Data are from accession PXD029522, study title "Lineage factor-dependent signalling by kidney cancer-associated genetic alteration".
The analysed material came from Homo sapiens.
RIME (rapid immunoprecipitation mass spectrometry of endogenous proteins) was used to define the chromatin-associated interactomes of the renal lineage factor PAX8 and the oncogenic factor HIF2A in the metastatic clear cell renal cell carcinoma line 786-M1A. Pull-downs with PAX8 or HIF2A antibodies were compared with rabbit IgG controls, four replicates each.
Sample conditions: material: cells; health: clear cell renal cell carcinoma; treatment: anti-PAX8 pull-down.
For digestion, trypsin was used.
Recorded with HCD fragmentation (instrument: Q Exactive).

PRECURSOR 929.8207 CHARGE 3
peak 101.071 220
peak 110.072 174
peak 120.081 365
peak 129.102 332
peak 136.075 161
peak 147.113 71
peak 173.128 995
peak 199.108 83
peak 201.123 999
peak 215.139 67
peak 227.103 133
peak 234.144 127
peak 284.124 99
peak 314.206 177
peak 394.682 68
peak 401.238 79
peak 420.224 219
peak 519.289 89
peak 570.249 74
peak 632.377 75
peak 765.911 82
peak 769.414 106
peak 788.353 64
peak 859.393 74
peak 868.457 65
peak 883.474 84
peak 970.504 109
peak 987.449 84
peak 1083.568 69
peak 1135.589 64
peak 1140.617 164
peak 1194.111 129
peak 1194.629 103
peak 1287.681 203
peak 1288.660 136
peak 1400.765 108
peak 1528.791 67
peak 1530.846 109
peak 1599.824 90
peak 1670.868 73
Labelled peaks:
- 147.113: y1 +K
- 234.144: y2 +S
- 420.224: y3 +W
- 519.289: y4 +V
- 632.377: y5 +L
- 883.474: y7 +NH
- 970.504: y8 +S
- 1140.617: y10 +GL
- 1287.681: y11 +F
- 1400.765: y12 +I
- 1194.111: y22²⁺
- 201.123: b2 +TV
- 314.206: b3 +L
- 401.238: b4 +S
- 129.102: y1-H2O
- 173.128: a2
- 199.108: int PE-CO
- 227.103: int PE
- 284.124: int PEG
- 570.249: int PEGSAQ
- 101.071: imm Q
- 110.072: imm H
- 120.081: imm F
Best match: TVLSPEGSAQFAAQIFGLSNHLVWSK
ID confidence: high, 99%
Modified residues: none
Molecular formula: C128H195N33O37
Theoretical neutral mass: 2786.4392 Da
Error: +0.4 ppm
Bond coverage: 13 of 25
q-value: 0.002
Termini: one end was not made by the enzyme
Residues whose order the peaks leave open: T1-V2, P5-Q14, G17-L18, N20-H21